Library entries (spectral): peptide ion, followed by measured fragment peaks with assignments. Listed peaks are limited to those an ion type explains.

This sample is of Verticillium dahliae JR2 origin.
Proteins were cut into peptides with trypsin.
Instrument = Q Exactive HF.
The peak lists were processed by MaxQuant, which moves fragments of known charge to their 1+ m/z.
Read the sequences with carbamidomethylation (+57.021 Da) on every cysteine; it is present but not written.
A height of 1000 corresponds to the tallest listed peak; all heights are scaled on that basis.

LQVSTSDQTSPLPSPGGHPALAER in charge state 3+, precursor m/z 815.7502
171.077 = 18 (internal ST-H2O)
175.119 = 73 (y1+)
183.150 = 65 (internal PL-CO)
185.093 = 45 (internal SP)
187.108 = 30 (internal VS)
189.088 = 20 (internal ST)
200.140 = 31 (internal QV-CO)
211.144 = 49 (internal PL)
212.104 = 23 (internal PGG)
214.156 = 19 (a2+)
225.124 = 135 (b2-NH3+)
228.135 = 19 (internal QV)
242.150 = 655 (b2+)
244.093 = 21 (internal DQ)
268.129 = 49 (internal TSP-H2O)
286.140 = 32 (internal TSP)
298.177 = 28 (internal SPL)
304.162 = 30 (y2+)
331.127 = 25 (internal SDQ)
341.218 = 119 (b3+)
349.160 = 44 (internal PGGH)
375.199 = 64 (y3+)
428.251 = 23 (b4+)
432.172 = 25 (internal TSDQ)
482.265 = 16 (internal PALAE)
488.284 = 30 (y4+)
533.246 = 35 (internal PSPGGH)
559.321 = 21 (y5+)
656.373 = 425 (y6+)
793.429 = 25 (y7+)
794.427 = 25 (y7+ M+1)
850.453 = 27 (y8+)
907.473 = 48 (y9+)
1004.527 = 678 (y10+)
1091.562 = 135 (y11+)
1171.586 = 23 (y12-NH3+)
1188.612 = 1000 (y12+)
1301.700 = 17 (y13+)
1398.748 = 310 (y14+)
1485.774 = 112 (y15+)
2105.013 = 42 (y21+)
Estimated confidence: high

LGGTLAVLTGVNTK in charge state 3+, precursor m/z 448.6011
129.102 = 359 (y1-H2O+)
130.086 = 56 (y1-NH3+)
143.118 = 146 (a2+)
147.113 = 153 (y1+)
157.098 = 52 (internal GV)
157.133 = 58 (internal LA-CO)
159.076 = 126 (internal GT)
171.112 = 233 (b2+)
185.129 = 150 (internal LA)
185.165 = 65 (internal VL-CO)
187.144 = 128 (internal TL-CO)
188.103 = 53 (internal NT-CO)
197.128 = 137 (internal TL-H2O)
198.087 = 136 (internal NT-H2O)
213.159 = 40 (internal VL)
215.139 = 72 (internal TL)
216.097 = 233 (internal NT)
230.150 = 122 (y2-H2O+)
248.161 = 285 (y2+)
271.141 = 48 (internal GVN)
301.187 = 47 (a4+)
311.172 = 293 (b4-H2O+)
329.181 = 151 (b4+)
344.193 = 121 (y3-H2O+)
345.179 = 197 (y3-NH3+)
362.204 = 315 (y3+)
372.188 = 129 (internal TGVN)
414.271 = 47 (a5+)
424.256 = 130 (b5-H2O+)
442.267 = 58 (b5+)
461.273 = 69 (y4+)
485.309 = 61 (a6+)
495.295 = 333 (b6-H2O+)
513.305 = 191 (b6+)
518.293 = 668 (y5+)
594.364 = 170 (b7-H2O+)
601.329 = 47 (y6-H2O+)
612.376 = 37 (b7+)
619.341 = 1000 (y6+)
714.413 = 173 (y7-H2O+)
732.419 = 305 (y7+)
813.489 = 54 (y8-H2O+)
884.523 = 66 (y9-H2O+)
Estimated confidence: high

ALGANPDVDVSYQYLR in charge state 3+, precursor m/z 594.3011
129.066 = 87 (internal GA)
136.076 = 581 (imm Y)
157.134 = 490 (a2+)
158.092 = 38 (y1-NH3+)
169.097 = 120 (internal VS-H2O)
175.119 = 491 (y1+)
185.092 = 86 (internal PD-CO)
185.128 = 206 (b2+)
187.108 = 158 (internal VS)
212.103 = 39 (internal NP)
213.087 = 210 (internal PD)
215.103 = 46 (internal DV)
242.150 = 175 (b3+)
243.109 = 95 (internal GAN)
285.193 = 34 (a4+)
288.203 = 151 (y2+)
292.128 = 103 (internal YQ)
312.155 = 100 (internal PDV)
313.190 = 35 (b4+)
327.130 = 35 (internal NPD)
379.162 = 38 (internal SYQ)
410.201 = 87 (b5-NH3+)
426.195 = 31 (internal NPDV)
427.233 = 101 (b5+)
434.239 = 34 (y3-NH3+)
451.267 = 348 (y3+)
455.190 = 38 (internal YQY)
562.300 = 92 (y4-NH3+)
579.325 = 507 (y4+)
639.311 = 115 (b7+)
742.388 = 475 (y5+)
829.421 = 1000 (y6+)
853.400 = 223 (b9+)
928.485 = 230 (y7+)
1043.514 = 210 (y8+)
Estimated confidence: high